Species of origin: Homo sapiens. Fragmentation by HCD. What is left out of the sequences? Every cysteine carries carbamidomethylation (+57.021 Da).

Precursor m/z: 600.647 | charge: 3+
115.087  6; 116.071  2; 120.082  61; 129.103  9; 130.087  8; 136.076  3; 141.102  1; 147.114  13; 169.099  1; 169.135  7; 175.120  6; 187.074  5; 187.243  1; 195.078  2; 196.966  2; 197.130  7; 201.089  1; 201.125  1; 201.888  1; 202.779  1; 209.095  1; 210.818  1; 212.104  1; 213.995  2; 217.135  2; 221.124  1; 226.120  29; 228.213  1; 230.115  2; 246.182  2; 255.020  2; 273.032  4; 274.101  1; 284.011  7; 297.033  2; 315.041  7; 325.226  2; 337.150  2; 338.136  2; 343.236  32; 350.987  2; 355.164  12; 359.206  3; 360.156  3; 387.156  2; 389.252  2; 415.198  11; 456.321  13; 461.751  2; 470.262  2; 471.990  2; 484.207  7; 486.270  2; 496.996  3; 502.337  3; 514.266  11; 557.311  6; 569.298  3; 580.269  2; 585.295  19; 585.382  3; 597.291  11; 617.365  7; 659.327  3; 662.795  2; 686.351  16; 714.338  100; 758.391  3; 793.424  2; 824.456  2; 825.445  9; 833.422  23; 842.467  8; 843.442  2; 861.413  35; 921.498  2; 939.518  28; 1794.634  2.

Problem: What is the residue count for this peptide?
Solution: Peptide length = 15 residues.

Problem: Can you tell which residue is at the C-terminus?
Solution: K (lysine).

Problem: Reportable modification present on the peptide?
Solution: No reportable modification.

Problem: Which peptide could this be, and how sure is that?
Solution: REEVAEFPQEELPVK (99%)

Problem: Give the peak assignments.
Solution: y1 = 147.114, y2 = 246.182, y3 = 343.236, y4 = 456.321, y7 = 842.467, y8 = 939.518, y8^2+ = 470.262, b3 = 415.198, b4 = 514.266, b5 = 585.295, b6 = 714.338, b7 = 861.413, y1-H2O = 129.103, y1-NH3 = 130.087, y3-H2O = 325.226, y7-H2O = 824.456, y7-NH3 = 825.445, y8-H2O = 921.498, y8-NH3^2+ = 461.751, a4 = 486.270, a6 = 686.351, a7 = 833.422, internal-PV-CO = 169.135, internal-PV = 197.130, internal-AE = 201.089, internal-PQ = 226.120, internal-PQE-H2O = 337.150, internal-PQE = 355.164, internal-QEE = 387.156, internal-PQEE = 484.207, internal-PQEEL = 597.291, Imm-F = 120.082

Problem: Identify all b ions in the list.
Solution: b3, b4, b5, b6 and b7.